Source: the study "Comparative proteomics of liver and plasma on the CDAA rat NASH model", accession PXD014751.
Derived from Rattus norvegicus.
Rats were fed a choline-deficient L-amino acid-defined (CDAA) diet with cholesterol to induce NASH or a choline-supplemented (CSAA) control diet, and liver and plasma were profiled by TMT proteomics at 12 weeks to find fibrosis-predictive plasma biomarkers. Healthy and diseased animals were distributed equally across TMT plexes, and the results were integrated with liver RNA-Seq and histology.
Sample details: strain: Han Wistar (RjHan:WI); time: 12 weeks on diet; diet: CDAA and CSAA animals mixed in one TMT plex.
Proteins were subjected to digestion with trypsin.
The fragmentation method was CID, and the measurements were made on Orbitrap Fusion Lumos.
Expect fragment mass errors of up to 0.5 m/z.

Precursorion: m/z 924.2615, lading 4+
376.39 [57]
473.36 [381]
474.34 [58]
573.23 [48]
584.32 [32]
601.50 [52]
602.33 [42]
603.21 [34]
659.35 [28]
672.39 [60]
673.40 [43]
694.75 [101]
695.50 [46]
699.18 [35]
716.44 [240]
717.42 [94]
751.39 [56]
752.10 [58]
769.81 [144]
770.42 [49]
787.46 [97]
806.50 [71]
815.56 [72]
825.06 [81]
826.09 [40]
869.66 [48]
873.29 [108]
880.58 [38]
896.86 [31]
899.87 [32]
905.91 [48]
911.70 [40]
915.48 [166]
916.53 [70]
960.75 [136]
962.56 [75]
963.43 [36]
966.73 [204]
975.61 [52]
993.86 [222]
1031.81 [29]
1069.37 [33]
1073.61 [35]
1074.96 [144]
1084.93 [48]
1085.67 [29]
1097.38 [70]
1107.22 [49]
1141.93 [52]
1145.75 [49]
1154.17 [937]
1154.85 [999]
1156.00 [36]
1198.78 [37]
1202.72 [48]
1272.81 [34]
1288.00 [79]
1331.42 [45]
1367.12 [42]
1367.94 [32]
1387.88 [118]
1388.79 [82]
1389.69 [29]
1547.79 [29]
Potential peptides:
* (+229.16)-TSGQLPFLEGEIFDSVK(+229.16)PGLSAFVDQPK(+229.16) (confident, 99%)
Modified residues: a TMT 6/10/11-plex tag on the N-terminus, a TMT 6/10/11-plex tag on K17 and a TMT 6/10/11-plex tag on K28
Elemental formula: C162[13C]12H272N35[15N]3O49
Share of listed intensity explained: 32%
Backbone bonds with an ion: 14 of 27
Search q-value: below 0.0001
Protein: Ectonucleoside triphosphate diphosphohydrolase 5 (Entpd5, Q6P6S9)
Observed mass: 3693.017 Da
Residues whose order the peaks leave open: T1-L5, P6-L8, E9-E11, D14-V16, P18-L20, V24-D25
Labelled peaks: y1 at 376.39 | y2 at 473.36 | y2 M+1 at 474.34 | y3 at 601.50 | y11++ or b11++ at 694.75 | y4 or b5 at 716.44 | y17+++ at 769.81 | y5 at 815.56 | b13++ at 825.06 | y12++ at 873.29 | y6 at 962.56 | y6 M+1 at 963.43 | b16++ at 975.61 | y23+++ at 993.86 | b8 at 1073.61 | y16++ at 1097.38 | y10-H2O at 1272.81 | b20++ at 1288.00 | b21++ at 1331.42 | y11 at 1387.88